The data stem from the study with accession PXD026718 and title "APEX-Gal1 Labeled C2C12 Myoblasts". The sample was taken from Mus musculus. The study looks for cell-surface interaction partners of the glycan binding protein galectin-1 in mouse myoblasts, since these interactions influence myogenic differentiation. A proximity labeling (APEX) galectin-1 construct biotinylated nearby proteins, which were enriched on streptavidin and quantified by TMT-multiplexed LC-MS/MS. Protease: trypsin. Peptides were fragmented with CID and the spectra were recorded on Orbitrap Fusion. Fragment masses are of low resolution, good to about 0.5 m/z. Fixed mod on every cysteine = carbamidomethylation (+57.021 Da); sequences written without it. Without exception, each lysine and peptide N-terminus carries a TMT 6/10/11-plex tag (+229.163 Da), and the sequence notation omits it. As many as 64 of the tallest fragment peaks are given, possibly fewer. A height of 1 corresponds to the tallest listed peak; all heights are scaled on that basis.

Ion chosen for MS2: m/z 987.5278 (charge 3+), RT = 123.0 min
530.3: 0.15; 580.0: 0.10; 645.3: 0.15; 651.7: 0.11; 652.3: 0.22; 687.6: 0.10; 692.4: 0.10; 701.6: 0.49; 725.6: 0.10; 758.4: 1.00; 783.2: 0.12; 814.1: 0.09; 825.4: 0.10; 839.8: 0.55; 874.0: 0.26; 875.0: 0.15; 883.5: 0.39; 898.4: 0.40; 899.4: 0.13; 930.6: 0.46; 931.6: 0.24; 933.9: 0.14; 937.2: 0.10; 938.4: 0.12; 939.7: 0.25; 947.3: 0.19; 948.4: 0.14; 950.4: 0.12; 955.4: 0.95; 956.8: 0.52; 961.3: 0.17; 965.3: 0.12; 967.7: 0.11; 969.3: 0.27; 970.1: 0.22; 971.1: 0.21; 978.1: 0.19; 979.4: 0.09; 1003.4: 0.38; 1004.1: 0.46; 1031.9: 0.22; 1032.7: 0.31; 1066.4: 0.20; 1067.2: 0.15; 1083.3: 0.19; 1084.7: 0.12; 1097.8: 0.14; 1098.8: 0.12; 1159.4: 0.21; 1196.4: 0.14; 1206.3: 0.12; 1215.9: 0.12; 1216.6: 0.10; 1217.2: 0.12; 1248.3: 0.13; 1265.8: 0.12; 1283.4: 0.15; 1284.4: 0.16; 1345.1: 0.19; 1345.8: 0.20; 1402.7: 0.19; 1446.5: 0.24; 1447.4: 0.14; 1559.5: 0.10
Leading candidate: SDKQQLGSVIYSIQGPGVDEEPR - 99%
Molecular formula: C123[13C]8H212N32[15N]2O43
Monoisotopic mass: 2959.5657 Da
Mass error: -1.4 ppm
Explained intensity: 48%
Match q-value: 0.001
Protein: Cadherin-15 (Cdh15, P33146)
Species: Mus musculus
Neutral mass: 2959.562 Da
Residues the ladder does not order: S1-L6, G7-V9, P16-V18, P22-R23
Labelled peaks:
- 530.3: y4
- 580.0: b6 2+
- 645.3: y5
- 701.6: b9 2+
- 758.4: b10 2+
- 839.8: b11 2+
- 898.4: y8
- 930.6: b13-H2O 2+
- 939.7: b13 2+
- 955.4: y9
- 1003.4: b14 2+
- 1031.9: b15 2+
- 1066.4: y10-NH3
- 1067.2: y10-NH3 13C
- 1083.3: y10
- 1196.4: y11
- 1216.6: b19 2+
- 1283.4: y12
- 1345.1: b21 2+
- 1446.5: y13
- 1447.4: y13 13C
- 1559.5: y14